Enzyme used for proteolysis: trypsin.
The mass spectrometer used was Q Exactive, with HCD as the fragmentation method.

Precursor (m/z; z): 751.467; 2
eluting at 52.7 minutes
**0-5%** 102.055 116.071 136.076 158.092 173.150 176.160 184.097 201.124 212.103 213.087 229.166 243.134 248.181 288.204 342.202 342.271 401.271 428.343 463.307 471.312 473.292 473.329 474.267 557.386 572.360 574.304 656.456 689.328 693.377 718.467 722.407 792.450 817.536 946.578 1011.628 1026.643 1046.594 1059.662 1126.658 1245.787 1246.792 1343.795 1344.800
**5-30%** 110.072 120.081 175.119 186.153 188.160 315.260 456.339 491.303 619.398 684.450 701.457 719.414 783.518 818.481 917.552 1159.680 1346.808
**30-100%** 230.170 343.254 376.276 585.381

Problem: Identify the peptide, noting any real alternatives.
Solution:
#1 [+229.1629]-ILEVVK[+100.0160]DK[+229.1629], fairly high

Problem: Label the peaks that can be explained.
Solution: 376.276 [y1] | 491.303 [y2] | 719.414 [y3] | 818.481 [y4] | 917.552 [y5] | 1046.594 [y6] | 1159.680 [y7] | 343.254 [b1] | 456.339 [b2] | 585.381 [b3] | 684.450 [b4] | 783.518 [b5] | 1011.628 [b6] | 1126.658 [b7] | 473.292 [y2-H2O] | 315.260 [a1] | 428.343 [a2] | 557.386 [a3] | 656.456 [a4] | 243.134 [int LE] | 342.202 [int LEV] | 102.055 [immonium E] | 230.170 [whole tag]